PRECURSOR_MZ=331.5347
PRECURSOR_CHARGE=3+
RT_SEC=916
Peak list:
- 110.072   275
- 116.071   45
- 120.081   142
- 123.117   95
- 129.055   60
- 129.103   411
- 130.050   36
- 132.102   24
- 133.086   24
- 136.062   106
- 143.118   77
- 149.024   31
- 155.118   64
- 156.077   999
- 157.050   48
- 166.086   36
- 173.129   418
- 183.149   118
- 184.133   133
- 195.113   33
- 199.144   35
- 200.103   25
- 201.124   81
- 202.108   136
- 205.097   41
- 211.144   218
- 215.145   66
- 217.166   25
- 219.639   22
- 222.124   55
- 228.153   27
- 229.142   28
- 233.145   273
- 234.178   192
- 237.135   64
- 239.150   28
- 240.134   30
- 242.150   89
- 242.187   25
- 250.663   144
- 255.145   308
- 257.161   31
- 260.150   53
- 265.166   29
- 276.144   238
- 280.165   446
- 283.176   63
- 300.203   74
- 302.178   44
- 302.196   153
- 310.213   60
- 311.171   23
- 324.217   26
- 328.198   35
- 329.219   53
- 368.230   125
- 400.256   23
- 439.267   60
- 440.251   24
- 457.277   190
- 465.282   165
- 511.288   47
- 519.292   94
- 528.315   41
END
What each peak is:
- 156.077: y1
- 255.145: y2
- 368.230: y3
- 465.282: y4
- 233.145: y4++
- 201.124: b2
- 329.219: b3
- 457.277: b4
- 229.142: b4++
- 528.315: b5
- 237.135: y2-H2O
- 439.267: b4-H2O
- 440.251: b4-NH3
- 511.288: b5-NH3
- 173.129: a2
- 183.149: internal PL-CO
- 200.103: internal QA
- 211.144: internal PL
- 242.187: internal LK
- 257.161: internal KQ
- 310.213: internal PLV
- 328.198: internal KQA
- 110.072: immonium H
ID: SLKQAPLVH
Certainty: 99%
Modified residues: none; Monoisotopic mass: 991.5815 Da

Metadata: Sample source (organism): Mus musculus. Peptidome map of seven metabolically active mouse tissues (liver, muscle, ileum, brain, pancreas, epididymal and subcutaneous fat) from four diabetes-research mouse groups: leptin receptor-deficient db/db versus db/+ on C57BL/KS, and C57BL/6J on low-fat versus high-fat diet, with 12 animals per group. The data were used to train a machine learning model that ranks candidate bioactive peptides, some of which were then tested for function. Digestion: none; peptides measured without protease treatment. MS2 fragmentation method: HCD.